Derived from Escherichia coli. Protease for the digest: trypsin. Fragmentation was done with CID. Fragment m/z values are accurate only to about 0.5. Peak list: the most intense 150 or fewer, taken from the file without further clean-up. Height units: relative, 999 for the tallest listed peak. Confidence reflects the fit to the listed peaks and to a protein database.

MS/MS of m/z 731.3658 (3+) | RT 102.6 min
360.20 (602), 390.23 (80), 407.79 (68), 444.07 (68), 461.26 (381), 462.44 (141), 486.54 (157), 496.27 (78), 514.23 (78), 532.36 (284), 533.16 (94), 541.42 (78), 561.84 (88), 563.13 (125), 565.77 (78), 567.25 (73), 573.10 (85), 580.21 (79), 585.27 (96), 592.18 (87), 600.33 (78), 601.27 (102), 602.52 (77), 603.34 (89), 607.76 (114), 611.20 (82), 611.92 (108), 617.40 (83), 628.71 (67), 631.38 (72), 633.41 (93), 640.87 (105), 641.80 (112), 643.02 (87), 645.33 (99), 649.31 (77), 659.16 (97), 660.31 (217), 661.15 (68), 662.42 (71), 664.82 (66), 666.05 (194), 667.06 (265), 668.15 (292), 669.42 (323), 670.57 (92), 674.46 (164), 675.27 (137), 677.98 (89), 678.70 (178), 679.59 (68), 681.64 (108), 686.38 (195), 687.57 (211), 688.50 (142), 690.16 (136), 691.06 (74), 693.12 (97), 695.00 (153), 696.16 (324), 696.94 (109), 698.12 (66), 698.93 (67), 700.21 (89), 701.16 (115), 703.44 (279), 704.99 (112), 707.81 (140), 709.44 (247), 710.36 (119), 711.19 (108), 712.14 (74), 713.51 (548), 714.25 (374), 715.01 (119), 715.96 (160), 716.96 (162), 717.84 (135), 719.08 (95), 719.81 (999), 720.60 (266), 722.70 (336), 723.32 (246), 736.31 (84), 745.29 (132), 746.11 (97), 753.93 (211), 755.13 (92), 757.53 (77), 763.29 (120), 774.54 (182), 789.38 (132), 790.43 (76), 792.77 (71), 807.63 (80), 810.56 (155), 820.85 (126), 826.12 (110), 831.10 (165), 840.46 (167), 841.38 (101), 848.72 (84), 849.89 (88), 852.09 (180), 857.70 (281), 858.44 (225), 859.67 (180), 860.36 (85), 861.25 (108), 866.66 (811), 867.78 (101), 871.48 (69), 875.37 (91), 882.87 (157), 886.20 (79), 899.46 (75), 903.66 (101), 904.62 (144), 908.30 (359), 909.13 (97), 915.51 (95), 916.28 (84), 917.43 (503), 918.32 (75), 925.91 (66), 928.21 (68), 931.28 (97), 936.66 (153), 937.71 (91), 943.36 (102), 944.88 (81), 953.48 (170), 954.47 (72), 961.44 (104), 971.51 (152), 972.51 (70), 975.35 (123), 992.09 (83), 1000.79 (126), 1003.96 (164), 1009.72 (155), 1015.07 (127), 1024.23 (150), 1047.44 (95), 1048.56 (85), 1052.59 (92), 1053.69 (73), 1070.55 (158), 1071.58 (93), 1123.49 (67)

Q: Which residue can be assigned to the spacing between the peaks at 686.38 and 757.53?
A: That is a gap of 71.15, so it matches alanine (A) (residue mass 71.04).

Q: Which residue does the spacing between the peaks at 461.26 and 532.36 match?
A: With a residue mass of 71.04, alanine (A) matches the gap of 71.10.

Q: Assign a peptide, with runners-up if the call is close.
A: QTIETIATLVDM[Oxidation]AEQATGQR
Confidence: 0.99

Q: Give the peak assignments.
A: {"360.20": "y3", "461.26": "y4", "532.36": "y5", "660.31": "y6", "789.38": "y7", "860.36": "y8", "561.84": "y10++", "753.93": "y14++", "810.56": "y15++", "686.38": "b6", "757.53": "b7", "858.44": "b8", "971.51": "b9", "1070.55": "b10", "831.10": "b15++", "866.66": "b16++", "917.43": "b17++", "1009.72": "b19++", "514.23": "y5-H2O", "840.46": "b8-H2O", "462.44": "y4 13C", "533.16": "y5 13C", "661.15": "y6 13C", "790.43": "y7 13C", "972.51": "b9 13C", "1071.58": "b10 13C"}

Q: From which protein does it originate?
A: Fructokinase (mak, P23917), residues 38 to 57.

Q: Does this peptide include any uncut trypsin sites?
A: Missed cleavages: none.

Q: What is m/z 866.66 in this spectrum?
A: The peak at m/z 866.66 is the ion b16++, which here means the first 16 residues (QTIETIATLVDMAEQA), charge 2+.

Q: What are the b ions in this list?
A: b6, b7, b8, b9, b10, b15, b16, b17 and b19.